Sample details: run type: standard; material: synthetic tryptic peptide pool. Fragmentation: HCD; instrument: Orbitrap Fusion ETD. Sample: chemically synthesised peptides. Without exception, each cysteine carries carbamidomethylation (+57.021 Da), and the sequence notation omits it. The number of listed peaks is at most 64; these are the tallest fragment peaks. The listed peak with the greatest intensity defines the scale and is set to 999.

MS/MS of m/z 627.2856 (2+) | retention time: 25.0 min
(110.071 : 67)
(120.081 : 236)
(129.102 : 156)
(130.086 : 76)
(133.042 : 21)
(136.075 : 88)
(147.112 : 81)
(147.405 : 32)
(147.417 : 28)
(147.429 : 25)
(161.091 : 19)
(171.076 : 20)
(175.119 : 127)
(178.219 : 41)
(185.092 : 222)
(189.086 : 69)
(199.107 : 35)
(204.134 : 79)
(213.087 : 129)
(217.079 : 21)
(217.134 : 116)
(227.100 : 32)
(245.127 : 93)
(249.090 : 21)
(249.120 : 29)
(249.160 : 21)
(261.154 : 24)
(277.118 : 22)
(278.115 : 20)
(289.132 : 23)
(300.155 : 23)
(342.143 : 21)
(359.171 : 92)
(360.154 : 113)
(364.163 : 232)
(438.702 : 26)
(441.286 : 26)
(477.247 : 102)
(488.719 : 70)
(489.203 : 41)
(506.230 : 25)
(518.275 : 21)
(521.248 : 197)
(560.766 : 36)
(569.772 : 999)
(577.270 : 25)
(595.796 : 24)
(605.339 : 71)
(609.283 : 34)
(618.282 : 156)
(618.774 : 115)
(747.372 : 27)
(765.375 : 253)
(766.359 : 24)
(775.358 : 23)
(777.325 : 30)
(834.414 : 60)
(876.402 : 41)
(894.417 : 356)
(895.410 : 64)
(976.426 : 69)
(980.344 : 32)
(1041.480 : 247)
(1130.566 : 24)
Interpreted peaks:
147.11,y1 +K
204.13,y2 +G
364.16,y3 +C
477.25,y4 +I
605.34,y5 +K
765.38,y6 +C
894.42,y7 +E
1041.48,y8 +F
521.25,y8++
569.77,y9++ +P
213.09,b2 +DP
360.15,b3 +F
489.20,b4 +E
777.33,b6 +CK
129.10,y1-H2O
130.09,y1-NH3
876.40,y7-H2O
438.70,y7-H2O++
560.77,y9-H2O++
342.14,b3-H2O
185.09,a2
618.28,p-H2O++
618.77,p-NH3++
217.13,internal PF-CO
245.13,internal PF
249.12,internal FE-CO
277.12,internal FE
289.13,internal CK
120.08,imm(F)
133.04,imm(C(cam))
895.41,y7 iso1
Sequence: DPFECKICGK
Est. probability: 99%
PTMs: only the fixed ones
Chemical formula: C53H84N14O17S2
Theoretical neutral mass: 1252.5580 Da
Backbone bonds with an ion: 9 of 9
Neutral mass: 1252.557 Da
Order not shown by the fragments: none